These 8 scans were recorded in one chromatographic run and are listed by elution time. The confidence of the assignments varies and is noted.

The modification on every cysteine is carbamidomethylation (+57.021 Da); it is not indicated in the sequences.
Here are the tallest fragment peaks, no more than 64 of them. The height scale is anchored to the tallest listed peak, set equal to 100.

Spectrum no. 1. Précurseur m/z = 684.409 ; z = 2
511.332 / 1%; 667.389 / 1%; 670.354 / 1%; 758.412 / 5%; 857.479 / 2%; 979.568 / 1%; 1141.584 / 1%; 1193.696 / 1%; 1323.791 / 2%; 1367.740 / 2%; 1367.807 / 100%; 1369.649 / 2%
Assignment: VAALRVPGGASLTR 90%
Theoretical neutral mass: 1366.8045 Da; Bond coverage: 4 of 13; Protein: Aspartate--tRNA ligase (aspS, P21889)
Annotated peaks:
511.332: b5+
758.412: y8+
857.479: y9+
979.568: b11+
1193.696: b13+
1367.807: precursor+

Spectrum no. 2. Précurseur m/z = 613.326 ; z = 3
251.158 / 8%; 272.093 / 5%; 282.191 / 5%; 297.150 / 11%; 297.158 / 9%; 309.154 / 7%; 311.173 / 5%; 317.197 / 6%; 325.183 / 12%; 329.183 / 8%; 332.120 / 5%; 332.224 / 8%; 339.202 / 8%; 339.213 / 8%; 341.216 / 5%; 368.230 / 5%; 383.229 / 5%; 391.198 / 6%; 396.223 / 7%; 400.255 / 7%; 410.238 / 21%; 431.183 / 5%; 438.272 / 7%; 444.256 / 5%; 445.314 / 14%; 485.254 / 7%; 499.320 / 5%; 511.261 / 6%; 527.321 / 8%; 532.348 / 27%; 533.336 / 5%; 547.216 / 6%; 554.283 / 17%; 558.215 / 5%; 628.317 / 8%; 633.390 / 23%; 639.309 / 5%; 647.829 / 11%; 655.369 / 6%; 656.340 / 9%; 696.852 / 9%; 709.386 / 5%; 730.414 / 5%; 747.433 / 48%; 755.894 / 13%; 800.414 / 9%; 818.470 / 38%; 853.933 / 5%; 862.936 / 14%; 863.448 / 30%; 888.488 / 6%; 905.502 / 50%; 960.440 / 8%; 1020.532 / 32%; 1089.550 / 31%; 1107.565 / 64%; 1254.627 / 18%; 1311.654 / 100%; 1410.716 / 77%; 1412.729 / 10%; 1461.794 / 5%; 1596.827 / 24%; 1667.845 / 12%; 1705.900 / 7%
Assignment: LGASVVGFSDSANTSLGKK 99%
Theoretical neutral mass: 1836.9581 Da; Bond coverage: 16 of 18; Protein: Aspartate carbamoyltransferase catalytic subunit (pyrB, P0A788)
Annotated peaks:
311.173: b4-H2O+
317.197: y6++
329.183: b4+
332.224: y3+
391.198: internal-VGFS
410.238: b5-H2O+
444.256: y9-H2O++
445.314: y4+
499.320: a6+
527.321: b6+
532.348: y5+
554.283: y11++
633.390: y6+
647.829: y13-NH3++
656.340: y13++
696.852: y14-H2O++
730.414: y7-NH3+
747.433: y7+
818.470: y8+
853.933: y18-H2O++
862.936: y18++
888.488: y9-NH3+
905.502: y9+
1020.532: y10+
1089.550: y11-H2O+
1107.565: y11+
1254.627: y12+
1311.654: y13+
1410.716: y14+
1596.827: y16+
1667.845: y17+

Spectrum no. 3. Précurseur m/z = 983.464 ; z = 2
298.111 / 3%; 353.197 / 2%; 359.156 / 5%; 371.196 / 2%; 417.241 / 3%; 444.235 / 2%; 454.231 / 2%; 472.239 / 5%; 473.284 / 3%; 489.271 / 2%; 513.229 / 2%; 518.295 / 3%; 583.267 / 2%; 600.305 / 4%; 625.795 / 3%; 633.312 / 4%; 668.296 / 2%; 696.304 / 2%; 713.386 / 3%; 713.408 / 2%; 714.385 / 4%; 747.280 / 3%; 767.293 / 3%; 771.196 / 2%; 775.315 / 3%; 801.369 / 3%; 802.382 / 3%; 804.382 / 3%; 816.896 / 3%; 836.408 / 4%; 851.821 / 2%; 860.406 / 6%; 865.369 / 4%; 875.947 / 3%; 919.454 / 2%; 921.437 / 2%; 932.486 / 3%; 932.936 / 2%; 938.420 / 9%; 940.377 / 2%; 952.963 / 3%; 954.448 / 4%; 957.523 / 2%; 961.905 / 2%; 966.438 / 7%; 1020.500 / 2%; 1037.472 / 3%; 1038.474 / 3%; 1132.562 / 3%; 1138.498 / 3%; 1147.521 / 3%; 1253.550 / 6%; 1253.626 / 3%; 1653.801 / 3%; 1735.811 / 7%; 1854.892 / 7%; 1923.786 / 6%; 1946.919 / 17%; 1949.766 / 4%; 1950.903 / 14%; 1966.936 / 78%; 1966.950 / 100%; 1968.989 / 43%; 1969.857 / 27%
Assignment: TEQLQLDTAM[+15.9949]WDTAQAK 90%
Theoretical neutral mass: 1964.9150 Da; Bond coverage: 13 of 16; Protein: D-galactose/methyl-galactoside binding periplasmic protein MglB (mglB, P0AEE5)
Annotated peaks:
359.156: b3+
417.241: y4+
454.231: b4-H2O+
472.239: b4+
518.295: y5+
583.267: b5-NH3+
600.305: b5+
633.312: y6+
713.386: b6+
802.382: y7-NH3+
804.382: y14++
932.936: y16++
966.438: y8+
1037.472: y9+
1038.474: y9+ M+1
1138.498: y10+
1147.521: b10+
1253.550: y11+
1735.811: y15+

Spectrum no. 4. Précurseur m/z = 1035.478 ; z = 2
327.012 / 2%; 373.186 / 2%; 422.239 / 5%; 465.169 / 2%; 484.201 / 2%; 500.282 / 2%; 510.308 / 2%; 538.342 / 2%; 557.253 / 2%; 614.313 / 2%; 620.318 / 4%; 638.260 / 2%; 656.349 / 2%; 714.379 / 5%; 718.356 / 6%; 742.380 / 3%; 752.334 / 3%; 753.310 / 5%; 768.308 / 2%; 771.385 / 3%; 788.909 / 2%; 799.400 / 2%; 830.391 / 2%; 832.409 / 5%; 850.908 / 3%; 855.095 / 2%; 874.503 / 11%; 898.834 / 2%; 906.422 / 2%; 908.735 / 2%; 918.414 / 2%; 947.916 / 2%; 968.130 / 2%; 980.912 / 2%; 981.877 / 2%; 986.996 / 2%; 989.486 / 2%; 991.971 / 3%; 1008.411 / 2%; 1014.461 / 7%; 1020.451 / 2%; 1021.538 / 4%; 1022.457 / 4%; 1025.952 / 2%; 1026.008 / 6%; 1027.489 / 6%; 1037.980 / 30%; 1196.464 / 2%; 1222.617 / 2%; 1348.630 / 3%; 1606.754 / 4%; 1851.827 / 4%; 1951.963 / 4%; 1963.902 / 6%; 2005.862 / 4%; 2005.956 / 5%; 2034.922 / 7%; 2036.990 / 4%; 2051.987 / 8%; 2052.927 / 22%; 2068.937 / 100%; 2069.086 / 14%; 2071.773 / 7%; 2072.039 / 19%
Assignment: SGEIDMTNNSM[+15.9949]PIELFQK 90%
Theoretical neutral mass: 2068.9445 Da; Bond coverage: 5 of 17; Protein: Periplasmic oligopeptide-binding protein OppA (oppA, P23843)
Annotated peaks:
422.239: y3+
484.201: b5-H2O+
874.503: y7+
991.971: y17++
1021.538: y8+
1196.464: b11+
1222.617: y10+

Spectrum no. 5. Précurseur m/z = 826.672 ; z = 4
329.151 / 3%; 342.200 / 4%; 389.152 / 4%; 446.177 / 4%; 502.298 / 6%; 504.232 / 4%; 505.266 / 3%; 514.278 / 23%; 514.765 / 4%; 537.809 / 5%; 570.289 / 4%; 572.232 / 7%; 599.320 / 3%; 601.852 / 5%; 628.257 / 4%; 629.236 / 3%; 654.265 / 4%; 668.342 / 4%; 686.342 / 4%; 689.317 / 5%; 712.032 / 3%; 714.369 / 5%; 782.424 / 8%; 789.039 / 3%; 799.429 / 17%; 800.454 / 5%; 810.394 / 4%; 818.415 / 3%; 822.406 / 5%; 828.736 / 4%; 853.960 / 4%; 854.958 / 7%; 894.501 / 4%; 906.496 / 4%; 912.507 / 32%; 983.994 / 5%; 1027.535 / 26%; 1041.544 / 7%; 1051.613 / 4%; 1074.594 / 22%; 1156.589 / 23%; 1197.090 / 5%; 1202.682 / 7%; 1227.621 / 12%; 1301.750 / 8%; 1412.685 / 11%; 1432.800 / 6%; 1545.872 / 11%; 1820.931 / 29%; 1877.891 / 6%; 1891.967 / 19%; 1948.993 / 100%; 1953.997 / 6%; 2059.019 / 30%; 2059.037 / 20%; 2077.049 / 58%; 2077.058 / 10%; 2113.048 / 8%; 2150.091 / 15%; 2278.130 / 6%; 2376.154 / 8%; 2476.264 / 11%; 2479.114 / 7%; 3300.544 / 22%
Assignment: EAIRESLLDEAQGADCLMVKPAGAYLDIVR 99%
Theoretical neutral mass: 3302.6639 Da; Bond coverage: 17 of 29; Protein: Delta-aminolevulinic acid dehydratase (hemB, P0ACB2)
Annotated peaks:
342.200: internal-LLD
502.298: y4+
504.232: internal-CLMV
505.266: b9-H2O++
514.278: b9++
537.809: y10++
570.289: b10-NH3++
599.320: b5+
601.852: y11++
668.342: b6-H2O+
686.342: b6+
799.429: b7+
822.406: precursor-NH3++++
894.501: b8-H2O+
906.496: y8+
912.507: b8+
1027.535: b9+
1074.594: y10+
1156.589: b10+
1202.682: y11+
1227.621: b11+
1301.750: y12+
1412.685: b13+
1432.800: y13+
1545.872: y14+
1820.931: y16+
1891.967: y17+
1948.993: y18+
2059.037: y19-H2O+
2077.058: y19+

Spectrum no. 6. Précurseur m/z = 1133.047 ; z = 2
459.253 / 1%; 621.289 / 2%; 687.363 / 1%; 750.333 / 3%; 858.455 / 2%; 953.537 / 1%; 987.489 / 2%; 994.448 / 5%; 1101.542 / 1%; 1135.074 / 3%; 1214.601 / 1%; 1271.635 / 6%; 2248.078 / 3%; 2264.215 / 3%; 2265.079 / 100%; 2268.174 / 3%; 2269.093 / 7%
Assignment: GYATDIEMIGIEDGIVEFHR 90%
Theoretical neutral mass: 2264.0783 Da; Bond coverage: 8 of 19; Protein: Metal-binding protein ZinT (zinT, P76344)
Annotated peaks:
459.253: y3+
621.289: b6+
687.363: y5+
750.333: b7+
987.489: y17++
994.448: b9+
1101.542: y9+
1214.601: y10+
1271.635: y11+

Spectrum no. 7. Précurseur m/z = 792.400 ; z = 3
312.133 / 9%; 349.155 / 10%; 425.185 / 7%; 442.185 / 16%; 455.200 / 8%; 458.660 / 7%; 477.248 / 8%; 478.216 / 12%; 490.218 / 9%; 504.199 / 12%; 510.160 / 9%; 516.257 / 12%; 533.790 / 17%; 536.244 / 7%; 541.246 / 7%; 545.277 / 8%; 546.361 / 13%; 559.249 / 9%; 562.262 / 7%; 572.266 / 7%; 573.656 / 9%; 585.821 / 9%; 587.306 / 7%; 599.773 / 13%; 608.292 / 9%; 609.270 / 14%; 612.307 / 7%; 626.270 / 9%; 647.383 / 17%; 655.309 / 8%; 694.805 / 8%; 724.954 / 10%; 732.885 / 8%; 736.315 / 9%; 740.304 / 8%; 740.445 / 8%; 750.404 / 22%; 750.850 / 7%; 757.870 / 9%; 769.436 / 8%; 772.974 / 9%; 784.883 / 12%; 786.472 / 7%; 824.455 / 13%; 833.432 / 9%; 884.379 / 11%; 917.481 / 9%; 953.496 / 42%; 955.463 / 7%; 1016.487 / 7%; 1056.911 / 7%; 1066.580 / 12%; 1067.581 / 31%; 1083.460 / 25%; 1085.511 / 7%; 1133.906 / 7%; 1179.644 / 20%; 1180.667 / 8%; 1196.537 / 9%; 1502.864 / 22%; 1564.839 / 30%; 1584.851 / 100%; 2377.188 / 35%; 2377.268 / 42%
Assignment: RGFEMDFAELLLEDYKASLK 90%
Theoretical neutral mass: 2374.1879 Da; Bond coverage: 8 of 19
Annotated peaks:
442.185: b7++
477.248: y8++
533.790: y9++
546.361: y5+
655.309: b11++
736.315: b6+
824.455: y7+
953.496: y8+
1066.580: y9+
1083.460: b9+
1179.644: y10+
1196.537: b10+

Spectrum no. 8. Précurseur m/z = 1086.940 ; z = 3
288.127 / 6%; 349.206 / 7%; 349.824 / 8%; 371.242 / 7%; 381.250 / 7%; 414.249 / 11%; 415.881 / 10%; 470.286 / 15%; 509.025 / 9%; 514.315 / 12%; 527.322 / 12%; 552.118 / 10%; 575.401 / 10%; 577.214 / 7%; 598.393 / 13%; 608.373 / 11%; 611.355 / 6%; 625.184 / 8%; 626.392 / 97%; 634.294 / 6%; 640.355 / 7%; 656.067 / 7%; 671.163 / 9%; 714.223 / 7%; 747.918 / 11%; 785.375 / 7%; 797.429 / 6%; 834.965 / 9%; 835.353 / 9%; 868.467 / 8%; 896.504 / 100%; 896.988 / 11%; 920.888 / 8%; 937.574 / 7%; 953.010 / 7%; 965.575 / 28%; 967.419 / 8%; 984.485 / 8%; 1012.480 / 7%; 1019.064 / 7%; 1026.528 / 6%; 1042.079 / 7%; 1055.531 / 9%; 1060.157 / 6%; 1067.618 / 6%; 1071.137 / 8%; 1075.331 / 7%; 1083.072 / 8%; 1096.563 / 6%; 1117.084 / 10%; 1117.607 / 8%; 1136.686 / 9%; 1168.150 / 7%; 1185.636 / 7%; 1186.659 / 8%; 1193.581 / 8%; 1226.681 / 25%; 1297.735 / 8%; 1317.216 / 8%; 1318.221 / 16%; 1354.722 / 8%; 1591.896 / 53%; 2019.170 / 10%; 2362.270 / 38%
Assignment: IVTGVGVPQITAVADAVEALEGTGIPVIADGGIR 60%
Annotated peaks:
381.250: internal-PVIA
527.322: b6+
598.393: a7+
608.373: b7-H2O+
626.392: b7+
1067.618: y11+
1136.686: b12+
1317.216: y27++
1354.722: y14+
1591.896: b17+
2362.270: b25+

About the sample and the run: Species listed for the study: Saccharomyces cerevisiae and Escherichia coli str. K-12 substr. W3110. The study develops a workflow to enrich newly synthesised proteins labelled by BONCAT (azidohomoalanine) using click chemistry and streptavidin affinity capture for metaproteomics. It was tested on a mixture of AHA-labelled E. coli shifted from glucose to lactose and unlabelled yeast. It was then applied to a laboratory biogas reactor community shifted from glucose to ethanol. Recorded for this sample: extract: newly synthesised protein eluate (amino acid-blocked streptavidin beads). The digesting enzyme was trypsin. The mass spectrometer used for acquisition was Bruker Daltonics timsTOF series.